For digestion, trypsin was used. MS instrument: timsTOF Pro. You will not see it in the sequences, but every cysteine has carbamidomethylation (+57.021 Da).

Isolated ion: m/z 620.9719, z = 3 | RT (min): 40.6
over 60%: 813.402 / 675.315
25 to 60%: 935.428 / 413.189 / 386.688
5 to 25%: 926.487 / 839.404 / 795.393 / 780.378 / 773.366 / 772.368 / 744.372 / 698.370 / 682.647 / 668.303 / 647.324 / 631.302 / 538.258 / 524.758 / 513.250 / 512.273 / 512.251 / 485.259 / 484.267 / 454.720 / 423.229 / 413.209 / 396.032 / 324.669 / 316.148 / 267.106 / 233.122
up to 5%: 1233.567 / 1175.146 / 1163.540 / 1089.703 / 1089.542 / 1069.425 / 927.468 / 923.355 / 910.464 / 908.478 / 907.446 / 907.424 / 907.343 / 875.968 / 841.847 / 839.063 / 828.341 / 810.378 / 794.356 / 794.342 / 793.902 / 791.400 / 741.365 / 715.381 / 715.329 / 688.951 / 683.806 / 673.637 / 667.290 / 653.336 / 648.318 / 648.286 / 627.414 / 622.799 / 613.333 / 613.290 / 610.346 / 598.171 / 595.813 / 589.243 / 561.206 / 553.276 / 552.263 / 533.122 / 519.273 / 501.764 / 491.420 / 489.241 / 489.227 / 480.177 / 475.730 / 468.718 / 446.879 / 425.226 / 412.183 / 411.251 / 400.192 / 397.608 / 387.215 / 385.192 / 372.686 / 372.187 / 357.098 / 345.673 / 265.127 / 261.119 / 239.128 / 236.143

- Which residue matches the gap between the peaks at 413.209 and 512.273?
  The separation is 99.064, consistent with valine (V) at residue mass 99.068.

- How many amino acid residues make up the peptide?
  Its length is 16 residues.

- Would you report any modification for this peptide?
  No reportable modification.

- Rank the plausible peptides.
  GAFHVYPYLDSVVHEK (secure, 99%)

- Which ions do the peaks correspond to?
  internal YP at 261.12; internal HE at 267.11; internal LDS at 316.15; a4+ at 385.19; b7++ at 386.69; internal HVY at 400.19; b4+ at 413.19; y3+ at 413.21; internal SVVH at 423.23; internal PYLD at 489.23; b5+ at 512.25; y4+ at 512.27; b9++ at 524.76; a6+ at 647.32; b6+ at 675.32; y6+ at 698.37; a7+ at 744.37; b7+ at 772.37; y7-H2O+ at 795.39; y7+ at 813.40; y8-H2O+ at 908.48; y8+ at 926.49; b8+ at 935.43; y9+ at 1089.54; b10+ at 1163.54

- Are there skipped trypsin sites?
  None were missed.

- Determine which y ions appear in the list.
  y3, y4, y6, y7, y8 and y9.